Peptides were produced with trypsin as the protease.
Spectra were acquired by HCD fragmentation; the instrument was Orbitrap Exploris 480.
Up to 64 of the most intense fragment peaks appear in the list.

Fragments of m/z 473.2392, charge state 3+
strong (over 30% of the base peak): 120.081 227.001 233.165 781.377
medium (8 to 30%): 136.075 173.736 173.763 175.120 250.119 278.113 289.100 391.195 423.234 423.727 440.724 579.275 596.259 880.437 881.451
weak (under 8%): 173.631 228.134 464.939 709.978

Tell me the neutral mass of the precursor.
By the relation M = (m/z − 1.00728) × 3, M is 1416.696 Da.

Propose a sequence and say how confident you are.
FINYVK(cam)NC(cam)FR
Match confidence: 90%
Alternatives: none

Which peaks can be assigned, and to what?
120.081 → immonium F
233.165 → a2
781.377 → y5
250.119 → internal NY-CO
596.259 → y4
880.437 → y6
136.075 → immonium Y
278.113 → internal NY
440.724 → y6²⁺
579.275 → y8²⁺
175.120 → y1
391.195 → y5²⁺
228.134 → internal IN

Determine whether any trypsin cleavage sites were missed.
No.

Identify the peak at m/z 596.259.
The peak at m/z 596.259 is y4: the last 4 residues (NCFR), charge 1+.

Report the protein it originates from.
Nucleophosmin (NPM1, P06748), residues 268 to 277.